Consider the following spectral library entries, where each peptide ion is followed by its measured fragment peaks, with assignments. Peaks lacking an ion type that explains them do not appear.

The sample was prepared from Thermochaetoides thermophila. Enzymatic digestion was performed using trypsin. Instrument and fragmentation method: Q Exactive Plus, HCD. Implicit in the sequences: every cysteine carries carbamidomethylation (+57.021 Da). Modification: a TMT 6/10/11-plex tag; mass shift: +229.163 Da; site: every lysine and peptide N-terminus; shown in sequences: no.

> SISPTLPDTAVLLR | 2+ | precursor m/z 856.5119
[
175.119 ... 48 [y1]
230.170 ... 100 [intact tag]
317.201 ... 23 [b1]
402.290 ... 16 [a2]
430.284 ... 28 [b2]
489.323 ... 7 [a3]
517.317 ... 35 [b3]
672.439 ... 33 [y6]
715.419 ... 17 [b5]
828.505 ... 24 [b6]
847.516 ... 12 [parent-H2O++]
884.521 ... 21 [y8]
997.588 ... 7 [y9]
1040.582 ... 19 [b8]
1195.704 ... 40 [y11]
1212.654 ... 8 [b10]
1282.736 ... 25 [y12]
1395.806 ... 7 [y13]
1396.812 ... 8 [y13 M+1]
]
Confidence: firm, 99%

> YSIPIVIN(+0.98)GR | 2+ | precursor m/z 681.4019
[
112.086 ... 2 [R-NH3 immonium]
136.075 ... 2 [Y immonium]
158.092 ... 4 [y1-NH3]
175.118 ... 9 [y1]
183.148 ... 1 [internal IP-CO]
211.144 ... 2 [internal IP]
215.113 ... 4 [y2-NH3]
230.170 ... 22 [intact tag]
232.140 ... 100 [y2]
310.212 ... 3 [internal PIV]
329.156 ... 3 [y3-H2O]
330.140 ... 6 [y3-NH3]
347.166 ... 26 [y3]
365.237 ... 7 [a1]
393.232 ... 11 [b1]
423.296 ... 1 [internal IPIV]
443.226 ... 3 [y4-NH3]
452.270 ... 3 [a2]
460.248 ... 3 [y4]
462.254 ... 3 [b2-H2O]
480.264 ... 30 [b2]
538.324 ... 2 [internal PIVIN(+0.98)]
559.320 ... 2 [y5]
565.353 ... 13 [a3]
575.338 ... 6 [b3-H2O]
593.348 ... 45 [b3]
672.400 ... 4 [y6]
690.403 ... 4 [b4]
752.432 ... 2 [y7-NH3]
769.455 ... 23 [y7]
775.491 ... 3 [a5]
803.485 ... 24 [b5]
874.563 ... 2 [a6]
882.540 ... 4 [y8]
902.553 ... 22 [b6]
969.570 ... 12 [y9]
1015.638 ... 9 [b7]
1130.663 ... 27 [b8]
]
Confidence: firm, 99%

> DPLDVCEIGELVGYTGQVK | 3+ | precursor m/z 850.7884
[
102.055 ... 7 [E immonium]
133.043 ... 9 [C(cam) immonium]
136.075 ... 20 [Y immonium]
171.112 ... 5 [internal IG]
187.071 ... 9 [internal GE]
213.160 ... 3 [internal LV]
215.138 ... 5 [internal EI-CO]
230.170 ... 31 [intact tag]
243.133 ... 4 [internal EI]
265.118 ... 3 [internal YT]
287.134 ... 5 [internal TGQ]
290.079 ... 16 [internal CE]
300.154 ... 16 [internal EIG]
322.139 ... 4 [internal GYT]
345.196 ... 11 [b1]
376.275 ... 70 [y1]
403.163 ... 4 [internal CEI]
460.185 ... 4 [internal CEIG]
475.343 ... 31 [y2]
555.333 ... 10 [b3]
603.401 ... 11 [y3]
643.399 ... 5 [y4-NH3]
660.423 ... 56 [y4]
670.359 ... 42 [b4]
761.471 ... 49 [y5]
769.428 ... 63 [b5]
924.535 ... 27 [y6]
929.457 ... 24 [b6]
963.550 ... 6 [y7-H2O]
981.555 ... 100 [y7]
1030.511 ... 6 [a7]
1058.500 ... 91 [b7]
1080.623 ... 27 [y8]
1143.594 ... 3 [a8]
1171.583 ... 21 [b8]
1193.708 ... 6 [y9]
1228.603 ... 9 [b9]
1329.656 ... 4 [a10]
1357.646 ... 27 [b10]
1379.767 ... 4 [y11]
1470.725 ... 7 [b11]
]
Confidence: firm, 99%

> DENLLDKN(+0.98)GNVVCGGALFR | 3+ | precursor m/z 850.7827
[
120.080 ... 5 [F immonium]
158.092 ... 2 [y1-NH3]
175.118 ... 13 [y1]
230.169 ... 23 [intact tag]
275.081 ... 2 [internal CGG]
305.160 ... 3 [y2-NH3]
322.187 ... 2 [y2]
345.196 ... 7 [b1]
435.270 ... 2 [y3]
473.291 ... 4 [internal DK]
474.239 ... 6 [b2]
560.285 ... 2 [a3]
588.281 ... 9 [b3]
620.350 ... 5 [y6]
643.870 ... 10 [b7++]
692.875 ... 2 [b8-NH3++]
701.383 ... 100 [b8++]
729.895 ... 4 [b9++]
780.382 ... 7 [y7]
786.917 ... 10 [b10++]
811.436 ... 34 [y13++]
814.442 ... 4 [b5]
836.446 ... 12 [b11++]
844.776 ... 10 [parent-H2O+++]
845.109 ... 21 [parent-NH3+++]
868.952 ... 5 [y14++]
879.449 ... 7 [y8]
885.984 ... 7 [b12++]
925.492 ... 5 [y15++]
929.475 ... 29 [b6]
978.516 ... 3 [y9]
982.028 ... 2 [y16++]
994.516 ... 2 [b14++]
1023.018 ... 4 [b15++]
1023.521 ... 6 [b15++ M+1]
1030.546 ... 2 [y17-NH3++]
1039.049 ... 5 [y17++]
1049.531 ... 2 [b16-H2O++]
1058.539 ... 12 [b16++]
1092.555 ... 3 [y10]
1094.567 ... 2 [y18-H2O++]
1103.578 ... 7 [y18++]
1115.078 ... 3 [b17++]
1115.587 ... 5 [b17++ M+1]
1132.563 ... 2 [y11-NH3]
1149.580 ... 70 [y11]
1264.607 ... 10 [y12]
]
Confidence: firm, 99%